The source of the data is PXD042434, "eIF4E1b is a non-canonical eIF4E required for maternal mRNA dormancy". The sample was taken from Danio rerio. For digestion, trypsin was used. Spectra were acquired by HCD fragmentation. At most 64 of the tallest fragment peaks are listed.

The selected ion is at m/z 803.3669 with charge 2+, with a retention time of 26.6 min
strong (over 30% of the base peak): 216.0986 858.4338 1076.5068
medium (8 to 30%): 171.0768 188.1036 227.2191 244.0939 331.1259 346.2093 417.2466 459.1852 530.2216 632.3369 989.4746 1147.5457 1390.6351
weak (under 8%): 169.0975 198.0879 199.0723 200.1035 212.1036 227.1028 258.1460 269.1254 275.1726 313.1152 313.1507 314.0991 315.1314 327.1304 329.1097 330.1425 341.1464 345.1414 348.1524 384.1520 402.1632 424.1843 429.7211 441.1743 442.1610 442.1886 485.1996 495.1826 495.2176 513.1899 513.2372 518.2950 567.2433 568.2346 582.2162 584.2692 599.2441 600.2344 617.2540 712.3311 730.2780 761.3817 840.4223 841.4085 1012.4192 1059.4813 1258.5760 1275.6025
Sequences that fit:
1. NTDQASMPENTAAQK (confident, 99%)
Modified residues: none; Molecular formula: C63H104N20O27S; Monoisotopic mass: 1604.7100 Da; Error: +5.7 ppm; Matched intensity: 83%; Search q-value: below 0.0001; Protein match: Myosin-10 isoform X1 (myh10, A0A8M3BA62); Observed mass: 1604.719 Da
Matched peaks: 275.1726 = y2 | 346.2093 = y3 | 417.2466 = y4 | 518.2950 = y5 | 632.3369 = y6 | 761.3817 = y7 | 858.4338 = y8 | 429.7211 = y8++ | 989.4746 = y9 | 1076.5068 = y10 | 1147.5457 = y11 | 1275.6025 = y12 | 1390.6351 = y13 | 216.0986 = b2 | 331.1259 = b3 | 459.1852 = b4 | 530.2216 = b5 | 617.2540 = b6 | 258.1460 = y2-NH3 | 840.4223 = y8-H2O | 841.4085 = y8-NH3 | 1059.4813 = y10-NH3 | 1258.5760 = y12-NH3 | 198.0879 = b2-H2O | 199.0723 = b2-NH3 | 313.1152 = b3-H2O | 314.0991 = b3-NH3 | 441.1743 = b4-H2O | 442.1610 = b4-NH3 | 513.1899 = b5-NH3 | 599.2441 = b6-H2O | 730.2780 = b7-H2O | 188.1036 = a2 | 200.1035 = int QA | 227.1028 = int PE | 244.0939 = int DQ | 315.1314 = int DQA | 327.1304 = int TDQ-H2O | 341.1464 = int PEN | 345.1414 = int TDQ | 402.1632 = int DQAS | 584.2692 = int PENTAA